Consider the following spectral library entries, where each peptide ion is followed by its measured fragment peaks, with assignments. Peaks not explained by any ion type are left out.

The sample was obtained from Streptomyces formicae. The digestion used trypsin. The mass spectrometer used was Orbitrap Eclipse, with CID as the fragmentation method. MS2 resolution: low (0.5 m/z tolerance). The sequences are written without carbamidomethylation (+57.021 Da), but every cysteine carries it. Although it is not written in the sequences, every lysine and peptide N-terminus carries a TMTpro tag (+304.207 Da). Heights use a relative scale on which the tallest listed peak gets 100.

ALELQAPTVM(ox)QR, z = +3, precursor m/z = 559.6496
366.14 28 b4^2 or y6-NH3^2
374.17 53 y6^2
409.72 24 y7^2
430.24 47 b5^2
450.18 6 y3
465.81 100 b6^2
473.68 7 y8^2
530.29 6 y9^2
618.37 27 b3
731.46 9 b4
747.41 87 y6
748.37 22 y6+i
818.39 19 y7
819.23 3 y7+i
859.50 13 b5
860.47 3 b5+i
930.50 23 b6
931.53 7 b6+i
946.56 2 y8
Assignment confidence: secure

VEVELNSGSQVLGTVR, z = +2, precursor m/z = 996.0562
376.26 17 a1
404.35 48 b1
432.23 23 y4
533.29 46 b2
632.36 31 b3
644.51 11 y6
761.44 83 b4
762.40 14 b4+i
874.55 52 b5
916.51 30 y9
1003.55 18 y10
1058.51 11 b7-NH3
1117.61 57 y11
1118.42 16 y11+i
1230.68 89 y12
1231.58 13 y12+i
1347.66 16 b10
1359.75 73 y13
1360.58 14 y13+i
1446.74 14 b11
1458.77 85 y14
1459.75 20 y14+i
1559.92 35 b12
1587.85 100 y15
1588.82 17 y15+i
1816.98 16 b15
Assignment confidence: secure

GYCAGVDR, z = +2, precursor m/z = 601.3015
175.07 10 y1
273.07 8 y2-NH3
372.21 11 y3-NH3
446.22 6 y4
525.30 8 b2
592.24 71 precursor-H2O^2
685.25 8 b3
756.41 11 b4
813.26 10 b5
840.34 7 y7
912.39 23 b6
1027.44 100 b7
Assignment confidence: secure

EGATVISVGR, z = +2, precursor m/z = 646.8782
418.27 9 y4
434.26 37 b1
491.31 7 b2
531.41 8 y5
562.31 9 b3
612.50 30 y6-H2O
630.42 8 y6
637.97 100 precursor-H2O^2
663.38 16 b4
731.48 14 y7
762.46 20 b5
802.47 7 y8
859.54 63 y9
860.45 6 y9+i
875.51 29 b6
944.56 7 b7-H2O
962.57 12 b7
1043.64 8 b8-H2O
1061.77 6 b8
1118.65 21 b9
1119.60 12 b9+i
Assignment confidence: secure

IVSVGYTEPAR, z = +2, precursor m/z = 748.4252
343.19 26 y3
390.28 18 a1
418.29 48 b1
517.37 27 b2
604.39 15 b3
703.47 24 b4
736.34 16 y6
739.38 52 precursor-H2O^2
760.41 8 b5
793.43 21 y7
892.46 12 y8
923.60 12 b6
979.42 45 y9
1024.59 10 b7
1078.52 100 y10
1079.50 16 y10+i
1135.58 15 b8-H2O
1153.64 65 b8
1154.72 8 b8+i
1321.72 14 b10
Assignment confidence: secure